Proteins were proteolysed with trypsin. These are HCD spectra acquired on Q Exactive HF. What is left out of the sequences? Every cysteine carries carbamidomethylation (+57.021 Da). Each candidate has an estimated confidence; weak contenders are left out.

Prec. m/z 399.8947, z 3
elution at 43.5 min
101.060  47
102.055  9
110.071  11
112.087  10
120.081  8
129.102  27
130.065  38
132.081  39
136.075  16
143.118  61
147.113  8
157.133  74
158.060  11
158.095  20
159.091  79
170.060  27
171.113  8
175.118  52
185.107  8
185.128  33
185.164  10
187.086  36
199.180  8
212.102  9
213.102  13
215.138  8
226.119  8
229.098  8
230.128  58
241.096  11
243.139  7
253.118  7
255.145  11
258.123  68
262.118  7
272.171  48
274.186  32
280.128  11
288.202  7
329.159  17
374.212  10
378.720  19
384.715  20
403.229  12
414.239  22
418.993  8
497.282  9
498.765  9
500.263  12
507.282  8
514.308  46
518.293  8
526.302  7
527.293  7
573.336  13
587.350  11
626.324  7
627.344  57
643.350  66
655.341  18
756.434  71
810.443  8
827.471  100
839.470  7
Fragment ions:
102.06 → imm E
112.09 → imm R-NH3
157.13 → a2
158.10 → y1-NH3
159.09 → imm W
175.12 → y1
185.13 → b2
230.13 → int AW-CO
255.15 → y2-NH3
258.12 → int AW
272.17 → y2
329.16 → int AWA
378.72 → y6²⁺
414.24 → y7²⁺
497.28 → y4-NH3
498.77 → y8-NH3²⁺
507.28 → y8²⁺
514.31 → y4
626.32 → y5-NH3
643.35 → y5
756.43 → y6
810.44 → y7-NH3
827.47 → y7
Peptide call: IAWALENKPR, 0.99
PTMs: none | Precursor mass error: -3.6 ppm | Intensity explained: 55% | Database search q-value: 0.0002 | Neutral mass: 1196.662 Da